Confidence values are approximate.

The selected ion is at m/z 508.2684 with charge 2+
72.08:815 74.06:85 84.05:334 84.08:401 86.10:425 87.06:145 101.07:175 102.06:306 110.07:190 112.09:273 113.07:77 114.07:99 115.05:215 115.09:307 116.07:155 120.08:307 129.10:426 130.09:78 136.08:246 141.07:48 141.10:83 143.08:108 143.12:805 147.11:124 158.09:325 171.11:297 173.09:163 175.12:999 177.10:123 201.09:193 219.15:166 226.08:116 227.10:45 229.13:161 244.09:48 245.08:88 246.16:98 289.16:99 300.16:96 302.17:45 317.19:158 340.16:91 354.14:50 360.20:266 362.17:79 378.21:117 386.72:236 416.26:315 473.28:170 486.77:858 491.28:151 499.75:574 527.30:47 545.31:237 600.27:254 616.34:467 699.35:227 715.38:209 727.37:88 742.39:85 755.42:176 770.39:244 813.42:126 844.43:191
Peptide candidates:
1. [Carbamyl]-AERAEVAAR (confidence 0.85)
Calculated mass: 1014.5207 Da; Precursor mass error: +1.6 ppm; Neutral mass: 1014.522 Da; Stretches of unproven order: none
Fragment annotation: {"175.12": "y1", "246.16": "y2", "317.19": "y3", "416.26": "y4", "545.31": "y5", "616.34": "y6", "386.72": "y7^2", "115.05": "b1", "244.09": "b2", "600.27": "b5", "699.35": "b6", "770.39": "b7", "158.09": "y1-NH3", "229.13": "y2-NH3", "527.30": "y5-H2O", "755.42": "y7-NH3", "378.21": "y7-NH3^2", "226.08": "b2-H2O", "87.06": "a1", "742.39": "a7", "499.75": "prec-NH3^2", "115.09": "internal-AA-CO", "143.08": "internal-AA", "143.12": "internal-VA-CO", "171.11": "internal-VA", "173.09": "internal-AE-CO", "201.09": "internal-AE", "72.08": "V immonium", "84.05": "E-H2O immonium", "102.06": "E immonium", "112.09": "R-NH3 immonium"}

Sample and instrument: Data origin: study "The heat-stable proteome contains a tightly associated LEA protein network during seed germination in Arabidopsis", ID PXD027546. Species of origin: Arabidopsis thaliana. Recorded for this sample: strain: Col-0; genotype: wild type; extract: heat-stable protein fraction. Enzyme used for proteolysis: trypsin. Peptides were fragmented with HCD and the spectra were recorded on Q Exactive HF.